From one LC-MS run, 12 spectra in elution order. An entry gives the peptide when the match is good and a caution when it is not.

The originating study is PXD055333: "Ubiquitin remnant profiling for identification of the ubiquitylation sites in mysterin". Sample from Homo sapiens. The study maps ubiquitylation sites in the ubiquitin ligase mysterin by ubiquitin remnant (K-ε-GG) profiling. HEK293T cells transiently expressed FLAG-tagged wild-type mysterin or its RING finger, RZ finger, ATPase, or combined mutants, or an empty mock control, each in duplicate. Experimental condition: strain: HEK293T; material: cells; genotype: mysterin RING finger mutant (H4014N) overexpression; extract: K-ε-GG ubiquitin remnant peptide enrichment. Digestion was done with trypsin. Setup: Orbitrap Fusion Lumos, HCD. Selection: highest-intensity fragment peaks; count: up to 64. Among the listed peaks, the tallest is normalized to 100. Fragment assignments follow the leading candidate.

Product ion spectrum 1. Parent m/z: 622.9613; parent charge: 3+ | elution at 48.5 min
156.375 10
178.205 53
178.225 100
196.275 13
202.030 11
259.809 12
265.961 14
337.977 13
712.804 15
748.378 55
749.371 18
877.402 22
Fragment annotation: 712.804: y12++ | 748.378: y6 | 877.402: y14++
Candidate sequences:
1. ISK(gg)DMEDSVGLDC(cam)KR | uncertain, 60%
Observed mass: 1865.862 Da

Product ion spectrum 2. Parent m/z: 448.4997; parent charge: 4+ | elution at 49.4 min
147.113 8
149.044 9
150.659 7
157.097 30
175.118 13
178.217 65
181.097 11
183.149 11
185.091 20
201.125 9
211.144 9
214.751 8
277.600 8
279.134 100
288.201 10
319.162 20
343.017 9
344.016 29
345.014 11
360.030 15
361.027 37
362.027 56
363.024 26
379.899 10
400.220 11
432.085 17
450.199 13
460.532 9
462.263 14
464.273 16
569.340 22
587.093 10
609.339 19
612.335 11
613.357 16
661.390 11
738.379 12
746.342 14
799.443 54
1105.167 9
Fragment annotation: 157.097: b2 | 175.118: y1 | 379.899: y9+++ | 400.220: y6++ | 464.273: y7++ | 569.340: y9++ | 661.390: y11++ | 799.443: y6
Candidate sequences:
1. GVEPSPSPIKPGDIK(gg)R | probable, 90%
Precursor error: +0.6 ppm
Share of listed intensity explained: 21%
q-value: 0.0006
Observed mass: 1789.970 Da

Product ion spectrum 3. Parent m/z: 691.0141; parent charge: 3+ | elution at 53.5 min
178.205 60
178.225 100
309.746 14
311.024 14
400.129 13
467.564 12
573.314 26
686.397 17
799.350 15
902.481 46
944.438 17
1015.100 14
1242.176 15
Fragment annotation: 573.314: y5 | 686.397: y6 | 799.350: b7 | 902.481: y8
Candidate sequences:
1. ERPDAETQK(gg)SELGPLMR | probable, 90%
Precursor error: +2.0 ppm
Share of listed intensity explained: 29%
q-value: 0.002
Observed mass: 2070.020 Da

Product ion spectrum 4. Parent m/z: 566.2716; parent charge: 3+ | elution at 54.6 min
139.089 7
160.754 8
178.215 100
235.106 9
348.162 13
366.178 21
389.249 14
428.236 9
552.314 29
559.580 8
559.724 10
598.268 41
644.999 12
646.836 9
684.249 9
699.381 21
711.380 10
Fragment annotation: 348.162: b6++ | 366.178: b3 | 389.249: y2 | 552.314: y3 | 598.268: b5 | 699.381: y4
Candidate sequences:
1. DIHMTPSTDFYK(gg)K | probable, 85%
2. DIHMTPSTDFYKK(gg) | outside chance, 15%
These differ only in where the modification sits.
Precursor error: +0.2 ppm
Share of listed intensity explained: 42%
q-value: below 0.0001
Observed mass: 1695.793 Da

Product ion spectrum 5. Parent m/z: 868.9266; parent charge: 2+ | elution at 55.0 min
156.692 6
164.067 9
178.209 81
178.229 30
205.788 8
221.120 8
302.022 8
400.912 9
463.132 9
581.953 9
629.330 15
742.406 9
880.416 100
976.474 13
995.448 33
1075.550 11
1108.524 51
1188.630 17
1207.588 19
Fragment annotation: 629.330: b5 | 742.406: b6 | 880.416: y8 | 995.448: y9 | 1108.524: y10 | 1207.588: y11
Candidate sequences:
1. ASEK(gg)VLDPASSDFTR | probable, 90%
Precursor error: +0.5 ppm
Share of listed intensity explained: 51%
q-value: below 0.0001
Observed mass: 1735.839 Da

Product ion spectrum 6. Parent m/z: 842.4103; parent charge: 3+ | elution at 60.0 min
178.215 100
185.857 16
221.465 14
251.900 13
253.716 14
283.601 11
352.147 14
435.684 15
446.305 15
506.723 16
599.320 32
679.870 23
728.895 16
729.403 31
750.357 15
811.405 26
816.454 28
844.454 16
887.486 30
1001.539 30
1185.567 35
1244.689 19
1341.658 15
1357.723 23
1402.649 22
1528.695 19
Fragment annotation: 599.320: b6 | 811.405: b8 | 844.454: y7 | 1185.567: y10
Candidate sequences:
1. RAAATQPDAK(gg)DTPDEPWAFPAR | uncertain, 60%
Observed mass: 2524.209 Da

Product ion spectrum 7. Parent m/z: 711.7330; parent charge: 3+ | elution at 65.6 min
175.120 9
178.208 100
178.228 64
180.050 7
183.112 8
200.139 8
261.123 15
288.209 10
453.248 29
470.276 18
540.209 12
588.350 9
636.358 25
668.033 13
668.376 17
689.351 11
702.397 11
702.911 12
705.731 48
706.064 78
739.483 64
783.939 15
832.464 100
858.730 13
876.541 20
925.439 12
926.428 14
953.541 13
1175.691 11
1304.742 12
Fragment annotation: 175.120: y1 | 200.139: a2 | 261.123: internal PY | 288.209: y2 | 453.248: b3-NH3 | 470.276: b3 | 588.350: y10++ | 689.351: b11-NH3++ | 702.397: y12++ | 705.731: precursor-H2O+++ | 706.064: precursor-NH3+++ | 739.483: y6 | 783.939: y13++ | 832.464: y14++ | 876.541: y7 | 953.541: y15++ | 1175.691: y10 | 1304.742: y11
Candidate sequences:
1. QVK(gg)PYVEEGLHPQIIIR | secure, 99%
Precursor error: +1.4 ppm
Share of listed intensity explained: 62%
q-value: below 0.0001
Observed mass: 2132.177 Da

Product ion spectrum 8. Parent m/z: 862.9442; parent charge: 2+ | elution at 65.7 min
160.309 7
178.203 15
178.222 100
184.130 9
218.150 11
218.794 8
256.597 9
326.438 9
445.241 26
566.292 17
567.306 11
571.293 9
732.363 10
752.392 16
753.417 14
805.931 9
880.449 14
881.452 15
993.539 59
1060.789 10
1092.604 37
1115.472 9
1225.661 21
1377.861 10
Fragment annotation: 218.150: y2 | 566.292: y5 | 571.293: b10-H2O++ | 752.392: y7 | 880.449: y8 | 881.452: y8 isotope | 993.539: y9 | 1092.604: y10
Candidate sequences:
1. DTSSK(gg)VIQSVANYAK | probable, 90%
Precursor error: -0.1 ppm
Share of listed intensity explained: 39%
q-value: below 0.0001
Observed mass: 1723.874 Da

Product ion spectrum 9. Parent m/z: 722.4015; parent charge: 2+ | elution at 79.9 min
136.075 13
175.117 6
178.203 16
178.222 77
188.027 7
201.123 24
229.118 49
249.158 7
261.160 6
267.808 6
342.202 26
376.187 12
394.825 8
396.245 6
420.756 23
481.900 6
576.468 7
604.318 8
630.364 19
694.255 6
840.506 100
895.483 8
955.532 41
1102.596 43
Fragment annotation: 175.117: y1 | 201.123: a2 | 229.118: b2 | 261.160: internal LF | 342.202: b3 | 376.187: internal LFD | 420.756: y7++ | 630.364: y5 | 840.506: y7 | 955.532: y8 | 1102.596: y9
Candidate sequences:
1. DLLFDPLGGVK(gg)R | secure, 99%
Precursor error: +0.2 ppm
Share of listed intensity explained: 67%
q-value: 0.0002
Observed mass: 1442.788 Da

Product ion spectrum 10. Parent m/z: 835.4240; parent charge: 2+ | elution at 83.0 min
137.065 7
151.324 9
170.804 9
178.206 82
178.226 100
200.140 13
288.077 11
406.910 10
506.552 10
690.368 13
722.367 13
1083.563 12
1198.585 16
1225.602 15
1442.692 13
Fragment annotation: 200.140: a2 | 1083.563: y7 | 1198.585: y8 | 1442.692: y10
Candidate sequences:
1. NLPFDFTWK(gg)M(ox)LK | favoured, 75%
2. NLPFDFTWKM(ox)LK(gg) | outside chance, 15%
These differ only in where the modification sits.
Observed mass: 1668.833 Da

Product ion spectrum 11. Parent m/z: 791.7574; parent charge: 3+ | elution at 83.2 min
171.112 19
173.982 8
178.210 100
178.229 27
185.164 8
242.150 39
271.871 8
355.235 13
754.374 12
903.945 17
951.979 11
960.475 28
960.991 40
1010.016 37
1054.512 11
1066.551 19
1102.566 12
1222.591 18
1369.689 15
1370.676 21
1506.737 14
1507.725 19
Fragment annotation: 171.112: b2 | 242.150: b3 | 355.235: b4 | 903.945: y14++ | 951.979: y15-NH3++ | 960.475: y15++ | 1010.016: y16++ | 1066.551: y17++ | 1222.591: y9 | 1369.689: y10 | 1506.737: y11
Candidate sequences:
1. GLALVLSNVHFTGEK(gg)ELEFR | probable, 90%
Precursor error: +0.6 ppm
Share of listed intensity explained: 46%
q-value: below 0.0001
Observed mass: 2372.250 Da

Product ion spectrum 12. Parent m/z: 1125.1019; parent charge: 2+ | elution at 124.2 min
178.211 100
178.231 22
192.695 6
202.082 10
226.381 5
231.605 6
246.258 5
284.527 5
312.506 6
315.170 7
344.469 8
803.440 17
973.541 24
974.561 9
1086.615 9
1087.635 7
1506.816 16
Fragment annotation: 202.082: b2 | 315.170: b3 | 803.440: y7 | 973.541: y9 | 1086.615: y10 | 1506.816: y13
Candidate sequences:
1. SNILDSIC(cam)FLLGISNLSQVR | probable, 90%
Precursor error: +0.3 ppm
Share of listed intensity explained: 32%
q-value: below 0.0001
Observed mass: 2248.189 Da